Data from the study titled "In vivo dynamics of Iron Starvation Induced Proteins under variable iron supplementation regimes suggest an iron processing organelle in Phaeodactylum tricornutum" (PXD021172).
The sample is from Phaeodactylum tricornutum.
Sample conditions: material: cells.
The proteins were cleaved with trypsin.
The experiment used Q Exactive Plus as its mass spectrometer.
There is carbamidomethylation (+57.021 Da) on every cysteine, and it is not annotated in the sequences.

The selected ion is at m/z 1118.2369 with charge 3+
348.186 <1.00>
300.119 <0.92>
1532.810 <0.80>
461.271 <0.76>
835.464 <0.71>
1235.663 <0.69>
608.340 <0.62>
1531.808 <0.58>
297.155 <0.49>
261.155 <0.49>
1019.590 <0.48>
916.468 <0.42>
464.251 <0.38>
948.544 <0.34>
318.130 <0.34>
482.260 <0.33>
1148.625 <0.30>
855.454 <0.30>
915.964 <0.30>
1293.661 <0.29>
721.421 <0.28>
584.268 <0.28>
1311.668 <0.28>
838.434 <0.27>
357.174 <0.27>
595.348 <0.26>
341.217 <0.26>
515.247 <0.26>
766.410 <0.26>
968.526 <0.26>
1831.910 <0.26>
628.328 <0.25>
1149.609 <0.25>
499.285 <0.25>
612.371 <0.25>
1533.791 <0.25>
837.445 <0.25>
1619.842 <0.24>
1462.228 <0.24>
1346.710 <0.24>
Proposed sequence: QVLTGIQDLLDDPNPDSPAQSEAINLFLSNK
Confidence: high
Explained intensity: 84%; Bonds covered: 19 of 30; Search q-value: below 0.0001; Protein's organism: Phaeodactylum tricornutum; Measured neutral mass: 3351.689 Da; Order not fixed by the main ion series: Q1-L3, T4-G5, Q7-D8, L10-D12, P13-N14, D16-S17, P18-Q20, N30-K31
Interpreted peaks: 261.155 is y2; 297.155 is internal PAQ; 300.119 is internal PDS; 341.217 is b3; 348.186 is y3; 357.174 is internal IQD; 461.271 is y4; 482.260 is b5-NH3; 499.285 is b5; 584.268 is internal PAQSEA; 595.348 is b6-NH3; 608.340 is y5; 612.371 is b6; 721.421 is y6; 766.410 is y14^2; 835.464 is y7; 837.445 is b8-H2O; 838.434 is b8-NH3; 855.454 is b8; 915.964 is y17^2; 916.468 is y17^2 13C; 948.544 is y8; 968.526 is b9; 1019.590 is y9; 1148.625 is y10; 1235.663 is y11; 1293.661 is b12-H2O; 1311.668 is b12; 1531.808 is y14; 1532.810 is y14 13C; 1619.842 is b15